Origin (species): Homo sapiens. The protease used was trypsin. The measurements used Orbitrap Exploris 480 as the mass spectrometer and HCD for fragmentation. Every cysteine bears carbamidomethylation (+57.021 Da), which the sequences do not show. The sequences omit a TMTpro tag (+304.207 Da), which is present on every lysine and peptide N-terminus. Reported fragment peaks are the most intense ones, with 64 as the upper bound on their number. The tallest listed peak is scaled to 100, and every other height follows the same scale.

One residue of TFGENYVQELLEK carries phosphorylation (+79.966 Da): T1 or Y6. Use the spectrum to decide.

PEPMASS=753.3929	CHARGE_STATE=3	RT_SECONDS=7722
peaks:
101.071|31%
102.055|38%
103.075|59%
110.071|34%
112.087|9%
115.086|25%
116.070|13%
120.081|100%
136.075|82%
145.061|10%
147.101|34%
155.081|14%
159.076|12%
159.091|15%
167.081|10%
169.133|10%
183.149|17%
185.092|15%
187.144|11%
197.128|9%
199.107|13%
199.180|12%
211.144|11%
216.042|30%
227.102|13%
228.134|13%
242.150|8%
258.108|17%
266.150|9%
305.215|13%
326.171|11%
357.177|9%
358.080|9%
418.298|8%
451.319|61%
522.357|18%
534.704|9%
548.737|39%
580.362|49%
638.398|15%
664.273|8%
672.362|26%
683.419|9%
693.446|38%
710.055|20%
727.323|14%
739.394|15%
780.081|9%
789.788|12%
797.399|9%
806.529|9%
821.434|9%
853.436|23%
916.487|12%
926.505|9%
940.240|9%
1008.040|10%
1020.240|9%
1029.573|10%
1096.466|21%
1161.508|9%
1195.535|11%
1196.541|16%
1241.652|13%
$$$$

On the basis of b(4) at 739.394 and b(5) at 853.436, the site that fits is Y6, not T1. Modification site Y6, peptide TFGENY[+79.9663]VQELLEK.

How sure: 0.99
What each peak is: 451.319 [y(1) +K], 580.362 [y(2) +E], 693.446 [y(3) +L], 806.529 [y(4) +L], 739.394 [b(4)], 853.436 [b(5) +N], 1096.466 [b(6) +Y[+79.9663]], 1195.535 [b(7) +V], 357.177 [internal VQE], 101.071 [imm(Q)], 102.055 [imm(E)], 120.081 [imm(F)], 136.075 [imm(Y)], 216.042 [imm(Y(ph))], 305.215 [whole tag], 1196.541 [b(7) 13C]